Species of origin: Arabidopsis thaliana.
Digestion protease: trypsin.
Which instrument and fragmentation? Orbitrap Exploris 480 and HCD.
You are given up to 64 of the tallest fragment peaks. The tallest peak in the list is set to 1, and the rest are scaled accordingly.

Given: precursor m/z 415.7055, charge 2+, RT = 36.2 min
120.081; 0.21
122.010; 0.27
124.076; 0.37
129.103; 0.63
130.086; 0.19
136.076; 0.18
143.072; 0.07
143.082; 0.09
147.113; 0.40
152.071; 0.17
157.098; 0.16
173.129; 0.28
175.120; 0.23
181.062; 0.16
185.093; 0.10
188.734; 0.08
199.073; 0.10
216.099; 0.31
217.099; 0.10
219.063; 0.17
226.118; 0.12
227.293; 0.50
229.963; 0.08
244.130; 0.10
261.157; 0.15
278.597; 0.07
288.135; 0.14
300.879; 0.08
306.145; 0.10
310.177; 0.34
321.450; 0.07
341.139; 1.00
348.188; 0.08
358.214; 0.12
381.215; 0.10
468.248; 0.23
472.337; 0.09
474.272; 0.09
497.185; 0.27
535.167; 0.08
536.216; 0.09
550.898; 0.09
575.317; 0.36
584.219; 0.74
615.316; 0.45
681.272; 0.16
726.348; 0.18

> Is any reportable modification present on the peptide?
Nope.

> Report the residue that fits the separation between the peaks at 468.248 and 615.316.
The residue mass of phenylalanine (F) is 147.068, which matches the gap of 147.068.

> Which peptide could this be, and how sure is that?
SQFSAYK
Match confidence: almost certain, 98%

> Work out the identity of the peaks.
immonium F (120.081); y(1)-H2O (129.103); y(1)-NH3 (130.086); immonium Y (136.076); y(1) (147.113); b(2)-NH3 (199.073); b(2) (216.099); int. FSA-H2O (288.135); int. FSA (306.145); y(2) (310.177); y(3) (381.215); y(4) (468.248); y(5) (615.316); y(6)-NH3 (726.348)

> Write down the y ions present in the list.
y1, y2, y3, y4 and y5.

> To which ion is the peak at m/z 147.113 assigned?
The peak at m/z 147.113 comes from y(1), that is, the last residue (K), charge 1+.

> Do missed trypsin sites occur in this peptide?
Missed cleavages: none.